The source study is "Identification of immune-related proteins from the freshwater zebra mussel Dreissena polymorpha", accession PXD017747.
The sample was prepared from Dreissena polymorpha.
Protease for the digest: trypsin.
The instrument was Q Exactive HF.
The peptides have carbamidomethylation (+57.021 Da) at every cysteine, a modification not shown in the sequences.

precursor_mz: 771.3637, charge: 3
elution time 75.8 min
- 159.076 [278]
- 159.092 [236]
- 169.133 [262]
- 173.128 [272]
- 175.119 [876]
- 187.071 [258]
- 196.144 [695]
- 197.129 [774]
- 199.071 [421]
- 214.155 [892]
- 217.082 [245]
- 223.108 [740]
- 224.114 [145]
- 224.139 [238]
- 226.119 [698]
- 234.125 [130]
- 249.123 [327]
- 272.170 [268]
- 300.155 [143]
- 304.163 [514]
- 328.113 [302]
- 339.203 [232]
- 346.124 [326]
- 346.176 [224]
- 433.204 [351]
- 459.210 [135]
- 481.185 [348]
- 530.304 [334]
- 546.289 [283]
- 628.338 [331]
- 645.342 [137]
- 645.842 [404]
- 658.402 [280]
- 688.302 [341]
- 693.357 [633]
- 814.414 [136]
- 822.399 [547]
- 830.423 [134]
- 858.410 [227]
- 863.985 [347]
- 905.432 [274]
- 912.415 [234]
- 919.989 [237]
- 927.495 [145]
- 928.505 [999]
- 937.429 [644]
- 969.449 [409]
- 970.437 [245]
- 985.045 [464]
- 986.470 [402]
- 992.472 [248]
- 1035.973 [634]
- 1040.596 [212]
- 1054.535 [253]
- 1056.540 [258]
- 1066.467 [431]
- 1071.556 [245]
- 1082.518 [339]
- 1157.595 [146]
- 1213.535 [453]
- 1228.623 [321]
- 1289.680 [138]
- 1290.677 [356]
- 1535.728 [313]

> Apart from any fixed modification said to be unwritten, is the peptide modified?
No, none to report.

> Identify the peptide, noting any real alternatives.
QLPFRGDDGIFEDEFIEER
Est. probability: 0.99
Could also be: none found

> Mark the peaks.
| m/z | ion |
|---|---|
| 175.119 | y1 +R |
| 304.163 | y2 +E |
| 433.204 | y3 +E |
| 546.289 | y4 +I |
| 693.357 | y5 +F |
| 822.399 | y6 +E |
| 937.429 | y7 +D |
| 1066.467 | y8 +E |
| 1213.535 | y9 +F |
| 1035.973 | y17++ |
| 339.203 | b3 +QLP |
| 814.414 | b7 |
| 986.470 | b9 +DG |
| 224.139 | b2-H2O |
| 912.415 | b8-NH3 |
| 969.449 | b9-NH3 |
| 1082.518 | b10-NH3 |
| 214.155 | a2 |
| 688.302 | PFRGDD internal |